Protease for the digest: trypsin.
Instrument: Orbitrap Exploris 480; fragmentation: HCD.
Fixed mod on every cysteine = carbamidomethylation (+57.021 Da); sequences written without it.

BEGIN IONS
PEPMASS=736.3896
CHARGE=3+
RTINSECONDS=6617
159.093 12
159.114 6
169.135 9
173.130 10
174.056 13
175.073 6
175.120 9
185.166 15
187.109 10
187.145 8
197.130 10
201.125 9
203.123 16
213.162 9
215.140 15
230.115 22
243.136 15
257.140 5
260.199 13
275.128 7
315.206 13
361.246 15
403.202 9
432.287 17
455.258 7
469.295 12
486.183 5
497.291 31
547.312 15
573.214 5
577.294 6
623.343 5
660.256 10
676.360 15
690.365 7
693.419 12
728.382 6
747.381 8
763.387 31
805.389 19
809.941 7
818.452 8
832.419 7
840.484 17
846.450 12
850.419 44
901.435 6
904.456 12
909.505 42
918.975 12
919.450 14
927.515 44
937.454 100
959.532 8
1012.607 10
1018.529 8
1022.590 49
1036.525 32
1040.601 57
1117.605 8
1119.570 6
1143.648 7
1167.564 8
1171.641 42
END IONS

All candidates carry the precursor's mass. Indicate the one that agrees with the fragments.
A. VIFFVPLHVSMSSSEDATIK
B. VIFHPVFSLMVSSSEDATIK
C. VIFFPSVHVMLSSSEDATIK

Answer: B (VIFHPVFSLMVSSSEDATIK).

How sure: 99%
Marked peaks:
260.199 y(2) +IK
361.246 y(3) +T
432.287 y(4) +A
547.312 y(5) +D
676.360 y(6) +E
763.387 y(7) +S
850.419 y(8) +S
937.454 y(9) +S
1036.525 y(10) +V
1167.564 y(11) +M
213.162 b(2) +VI
497.291 b(4) +FH
693.419 b(6) +PV
840.484 b(7) +F
927.515 b(8) +S
1040.601 b(9) +L
1171.641 b(10) +M
832.419 y(8)-H2O
919.450 y(9)-H2O
909.505 b(8)-H2O
455.258 b(8)-H2O²⁺
1022.590 b(9)-H2O
185.166 a(2)
469.295 a(4)
1012.607 a(9)
1143.648 a(10)
159.114 int VS-CO
169.135 int PV-CO
173.130 int SL-CO
175.073 int SS
187.109 int VS
187.145 int TI-CO
197.130 int PV
201.125 int SL
215.140 int TI